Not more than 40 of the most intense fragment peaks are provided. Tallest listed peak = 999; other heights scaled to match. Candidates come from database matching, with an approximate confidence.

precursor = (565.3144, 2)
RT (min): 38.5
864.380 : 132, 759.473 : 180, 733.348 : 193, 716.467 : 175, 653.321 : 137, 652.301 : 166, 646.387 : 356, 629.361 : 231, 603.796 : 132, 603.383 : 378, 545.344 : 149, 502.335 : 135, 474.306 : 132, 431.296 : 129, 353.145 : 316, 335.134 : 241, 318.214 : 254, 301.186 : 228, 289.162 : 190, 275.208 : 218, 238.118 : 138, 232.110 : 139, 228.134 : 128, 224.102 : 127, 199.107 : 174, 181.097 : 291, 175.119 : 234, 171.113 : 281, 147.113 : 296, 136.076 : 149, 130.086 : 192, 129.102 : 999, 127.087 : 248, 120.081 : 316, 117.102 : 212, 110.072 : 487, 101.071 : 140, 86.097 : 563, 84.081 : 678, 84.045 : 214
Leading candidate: DGPTLTAGVK[Carbamyl]K, probable, 85%
Molecular formula: C48H84N14O17 | Calculated monoisotopic mass: 1128.6139 Da | Precursor error: +0.3 ppm | Bonds covered: 6 of 10 | Order not shown by the fragments: D1-T4, G8-V9
Interpreted peaks: 84.081 -> imm K-NH3, 86.097 -> imm L/I, 129.102 -> y1-H2O, 130.086 -> y1-NH3, 147.113 -> y1, 228.134 -> AGV internal, 301.186 -> y2-NH3, 318.214 -> y2, 353.145 -> b4-H2O, 474.306 -> y4, 545.344 -> y5, 629.361 -> y6-NH3, 646.387 -> y6, 759.473 -> y7

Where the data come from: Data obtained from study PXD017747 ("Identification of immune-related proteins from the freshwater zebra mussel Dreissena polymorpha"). In terms of species, the sample is from Dreissena polymorpha. Proteolytic enzyme: trypsin. Instrument for these spectra: Q Exactive HF.